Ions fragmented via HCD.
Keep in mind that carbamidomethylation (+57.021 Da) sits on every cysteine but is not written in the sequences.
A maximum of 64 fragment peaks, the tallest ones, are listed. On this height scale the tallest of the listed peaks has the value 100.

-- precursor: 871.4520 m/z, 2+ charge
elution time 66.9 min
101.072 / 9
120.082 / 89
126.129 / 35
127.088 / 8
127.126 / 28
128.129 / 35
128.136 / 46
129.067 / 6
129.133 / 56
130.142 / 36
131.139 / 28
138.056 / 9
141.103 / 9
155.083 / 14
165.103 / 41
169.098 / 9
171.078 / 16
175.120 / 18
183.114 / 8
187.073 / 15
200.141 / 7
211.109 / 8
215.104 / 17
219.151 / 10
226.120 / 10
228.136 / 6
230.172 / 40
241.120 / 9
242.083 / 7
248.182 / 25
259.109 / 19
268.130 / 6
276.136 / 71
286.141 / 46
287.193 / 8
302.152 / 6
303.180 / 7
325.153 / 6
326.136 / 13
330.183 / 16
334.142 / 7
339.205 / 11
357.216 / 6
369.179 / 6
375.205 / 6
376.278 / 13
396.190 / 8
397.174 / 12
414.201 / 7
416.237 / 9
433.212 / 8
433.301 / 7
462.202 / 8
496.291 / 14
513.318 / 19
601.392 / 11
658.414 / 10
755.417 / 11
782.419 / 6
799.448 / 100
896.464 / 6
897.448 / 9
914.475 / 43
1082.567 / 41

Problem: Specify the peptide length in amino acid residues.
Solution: A total of 16 residues.

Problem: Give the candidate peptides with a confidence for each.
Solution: {"FQVDAVPAN(deam)GQTPIQR": "99%"}

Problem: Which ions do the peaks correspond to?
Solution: imm Q = 101.07 | imm F = 120.08 | y1 = 175.12 | b2-NH3 = 259.11 | b2 = 276.14 | int(VDA) = 286.14 | y2 = 303.18 | int(PIQ) = 339.21 | b3 = 375.21 | int(QVDA) = 414.20 | y4-NH3 = 496.29 | y4 = 513.32 | y7-NH3 = 782.42 | y7 = 799.45 | y8-H2O = 896.46 | y8-NH3 = 897.45 | y8 = 914.48 | y10 = 1082.57

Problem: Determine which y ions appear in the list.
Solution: y1, y2, y4, y7, y8 and y10.

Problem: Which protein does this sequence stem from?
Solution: Fibronectin (FN1, P02751), residues 1935 to 1950.

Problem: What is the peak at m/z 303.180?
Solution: The ion at m/z 303.180 is y2, corresponding to the last 2 residues (QR), charge 1+.

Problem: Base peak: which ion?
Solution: m/z 799.448 is y7: the last 7 residues (GQTPIQR), charge 1+.